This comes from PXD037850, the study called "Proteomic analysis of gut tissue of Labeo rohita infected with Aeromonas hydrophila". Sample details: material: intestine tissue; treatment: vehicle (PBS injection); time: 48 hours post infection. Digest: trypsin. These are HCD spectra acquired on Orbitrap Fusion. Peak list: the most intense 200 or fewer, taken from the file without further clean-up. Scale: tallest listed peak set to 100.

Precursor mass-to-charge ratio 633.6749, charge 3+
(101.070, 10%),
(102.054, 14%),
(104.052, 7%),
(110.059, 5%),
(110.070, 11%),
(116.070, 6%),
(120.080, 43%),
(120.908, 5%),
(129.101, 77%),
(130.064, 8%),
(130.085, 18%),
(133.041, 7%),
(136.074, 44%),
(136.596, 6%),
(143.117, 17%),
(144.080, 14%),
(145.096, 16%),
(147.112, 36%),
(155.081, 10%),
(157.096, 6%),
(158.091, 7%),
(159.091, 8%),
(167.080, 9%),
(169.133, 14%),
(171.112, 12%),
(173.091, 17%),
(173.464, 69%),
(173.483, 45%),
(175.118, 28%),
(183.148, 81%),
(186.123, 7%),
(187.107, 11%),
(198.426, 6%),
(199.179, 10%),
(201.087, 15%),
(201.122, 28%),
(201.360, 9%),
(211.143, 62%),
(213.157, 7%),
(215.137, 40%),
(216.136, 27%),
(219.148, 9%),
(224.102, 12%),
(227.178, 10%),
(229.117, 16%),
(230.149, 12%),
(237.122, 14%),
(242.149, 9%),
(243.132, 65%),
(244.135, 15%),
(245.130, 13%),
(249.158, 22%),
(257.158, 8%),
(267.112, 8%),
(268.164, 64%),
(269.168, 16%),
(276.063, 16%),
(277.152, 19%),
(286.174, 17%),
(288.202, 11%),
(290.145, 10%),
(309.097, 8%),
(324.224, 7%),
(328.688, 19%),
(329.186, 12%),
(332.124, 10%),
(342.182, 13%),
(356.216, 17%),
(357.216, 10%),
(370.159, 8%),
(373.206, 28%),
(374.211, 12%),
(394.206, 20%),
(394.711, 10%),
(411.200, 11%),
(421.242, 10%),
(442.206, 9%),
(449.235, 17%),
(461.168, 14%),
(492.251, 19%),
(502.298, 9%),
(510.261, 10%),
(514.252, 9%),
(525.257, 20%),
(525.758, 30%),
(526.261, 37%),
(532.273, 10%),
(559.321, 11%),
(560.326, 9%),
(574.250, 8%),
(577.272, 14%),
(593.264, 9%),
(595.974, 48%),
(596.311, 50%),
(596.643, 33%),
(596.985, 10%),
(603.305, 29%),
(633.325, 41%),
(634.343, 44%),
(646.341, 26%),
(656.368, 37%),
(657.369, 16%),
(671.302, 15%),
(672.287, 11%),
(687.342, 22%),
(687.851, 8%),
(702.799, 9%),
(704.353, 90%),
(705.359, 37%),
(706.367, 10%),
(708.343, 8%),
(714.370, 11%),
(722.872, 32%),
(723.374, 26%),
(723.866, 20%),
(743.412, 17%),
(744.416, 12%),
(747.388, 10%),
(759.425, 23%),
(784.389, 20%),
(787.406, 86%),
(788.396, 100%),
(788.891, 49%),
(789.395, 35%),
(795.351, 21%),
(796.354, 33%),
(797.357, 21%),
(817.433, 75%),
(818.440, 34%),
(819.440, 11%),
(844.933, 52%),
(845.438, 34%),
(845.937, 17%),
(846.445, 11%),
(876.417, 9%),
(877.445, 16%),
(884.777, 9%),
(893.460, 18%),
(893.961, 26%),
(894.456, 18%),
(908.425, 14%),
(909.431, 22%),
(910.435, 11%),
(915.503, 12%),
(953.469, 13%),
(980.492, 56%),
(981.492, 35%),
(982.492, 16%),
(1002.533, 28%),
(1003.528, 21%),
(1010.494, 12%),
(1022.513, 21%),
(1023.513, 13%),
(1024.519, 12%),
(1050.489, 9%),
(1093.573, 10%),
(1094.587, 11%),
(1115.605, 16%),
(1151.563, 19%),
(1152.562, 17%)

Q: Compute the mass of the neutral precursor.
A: In daltons, 1898.003, from (m/z − 1.00728) × 3.

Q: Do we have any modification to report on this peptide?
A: Yes, list carbamidomethylation on C13.

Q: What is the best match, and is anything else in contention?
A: LPLMAEEISKPLC(+57.02)AAQK
P(correct): 99%
Other possibilities: none close

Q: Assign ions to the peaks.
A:
y_1: 147.112
y_5: 577.272
y_7: 787.406
y_7++: 394.206
y_8: 915.503
y_9: 1002.533
y_13++: 722.872
y_14++: 788.396
y_15++: 844.933
y_16++: 893.460
y_16+++: 595.974
b_2: 211.143
b_3: 324.224
b_7: 784.389
y_1-H2O: 129.101
y_1-NH3: 130.085
y_2-H2O: 257.158
b_10-H2O: 1094.587
a_2: 183.148
internal-MAE: 332.124
internal-PLM: 342.182
internal-PLC(+57.02)A: 442.206
internal-MAEE: 461.168
internal-PLMAEE: 671.302
imm. Q: 101.070
imm. E: 102.054
imm. M: 104.052
imm. C(cam): 133.041
y_7++ M+1: 394.711
y_16+++ M+1: 596.311
y_16+++ M+2: 596.643
y_13++ M+1: 723.374
y_14++ M+1: 788.891
y_14++ M+2: 789.395
y_15++ M+1: 845.438
y_15++ M+2: 845.937
y_15++ M+3: 846.445
y_16++ M+1: 893.961
y_16++ M+2: 894.456
y_9 M+1: 1003.528
Probably mixed in: IELLGSYDPEK, charge 2, m/z 632.33; its peaks: b_2 243.132, b_3 356.216, y_3 373.206, y_7 795.351, y_8 908.425